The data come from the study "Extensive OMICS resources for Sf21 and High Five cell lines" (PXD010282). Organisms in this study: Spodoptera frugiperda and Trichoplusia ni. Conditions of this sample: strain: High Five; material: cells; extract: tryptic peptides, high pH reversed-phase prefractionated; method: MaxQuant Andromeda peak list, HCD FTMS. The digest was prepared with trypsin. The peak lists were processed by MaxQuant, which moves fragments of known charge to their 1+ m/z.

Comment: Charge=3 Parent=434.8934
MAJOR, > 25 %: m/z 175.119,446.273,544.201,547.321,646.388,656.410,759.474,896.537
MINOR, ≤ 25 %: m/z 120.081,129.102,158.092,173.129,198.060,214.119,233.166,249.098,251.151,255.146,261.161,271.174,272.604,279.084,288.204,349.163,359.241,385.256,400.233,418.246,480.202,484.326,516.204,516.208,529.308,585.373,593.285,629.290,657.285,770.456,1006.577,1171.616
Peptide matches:
#1 M[Oxidation]MQHLVTSALR	60%
#2 MM[Oxidation]QHLVTSALR	35%
The fragments leave the site open.
Protein match: ER membrane protein complex subunit 8/9 homolog (LOC113498052, A0A7E5VZJ6) | Residues: 127-137 | Taxon: Trichoplusia ni | Precursor neutral mass: 1301.658 Da
Matched peaks (best match):
| m/z | ion |
|---|---|
| 158.09 | y1-17 |
| 175.12 | y1 |
| 251.15 | int(HL) |
| 271.17 | y2-17 |
| 272.60 | b4(2+) |
| 279.08 | b2 |
| 288.20 | y2 |
| 359.24 | y3 |
| 446.27 | y4 |
| 480.20 | b4-64 |
| 516.21 | a4 |
| 529.31 | y5-18 |
| 544.20 | b4 |
| 547.32 | y5 |
| 593.29 | b5-64 |
| 629.29 | a5 |
| 646.39 | y6 |
| 657.29 | b5 |
| 759.47 | y7 |
| 896.54 | y8 |
| 1006.58 | y9-18 |